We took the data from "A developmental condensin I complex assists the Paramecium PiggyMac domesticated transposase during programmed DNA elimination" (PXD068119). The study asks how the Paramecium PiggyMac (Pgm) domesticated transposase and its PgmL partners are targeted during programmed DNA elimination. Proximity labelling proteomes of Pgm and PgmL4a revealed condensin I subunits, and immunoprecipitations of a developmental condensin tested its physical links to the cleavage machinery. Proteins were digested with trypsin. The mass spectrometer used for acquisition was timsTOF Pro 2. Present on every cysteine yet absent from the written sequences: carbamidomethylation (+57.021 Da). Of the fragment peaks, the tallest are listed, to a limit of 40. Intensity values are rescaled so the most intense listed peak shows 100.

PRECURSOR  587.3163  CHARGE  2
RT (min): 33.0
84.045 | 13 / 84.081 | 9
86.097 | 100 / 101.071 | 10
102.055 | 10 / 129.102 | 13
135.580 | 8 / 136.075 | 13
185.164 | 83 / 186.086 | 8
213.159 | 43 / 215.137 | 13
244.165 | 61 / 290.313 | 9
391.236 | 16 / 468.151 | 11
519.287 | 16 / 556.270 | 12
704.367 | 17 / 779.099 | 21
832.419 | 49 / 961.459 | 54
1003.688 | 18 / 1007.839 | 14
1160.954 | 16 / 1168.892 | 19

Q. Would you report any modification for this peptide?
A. No reportable modification.

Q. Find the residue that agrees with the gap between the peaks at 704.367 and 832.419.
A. The difference is 128.052, which corresponds to glutamine (Q), residue mass 128.059.

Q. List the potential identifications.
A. VLEQNAGAFPK 0.99

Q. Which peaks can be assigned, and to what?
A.
- 84.045: immonium E-H2O
- 84.081: immonium K-NH3
- 86.097: immonium L/I
- 101.071: immonium Q
- 102.055: immonium E
- 129.102: y1-H2O
- 185.164: a2
- 186.086: internal NA
- 213.159: b2
- 244.165: y2
- 391.236: y3
- 519.287: y5
- 704.367: y7
- 832.419: y8
- 961.459: y9

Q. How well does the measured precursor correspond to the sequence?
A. We calculate m/z 587.3168, so the error is -0.8 ppm.

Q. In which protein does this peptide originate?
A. Uncharacterized protein (GSPATT00032973001, A0BX54), residues 108 to 118.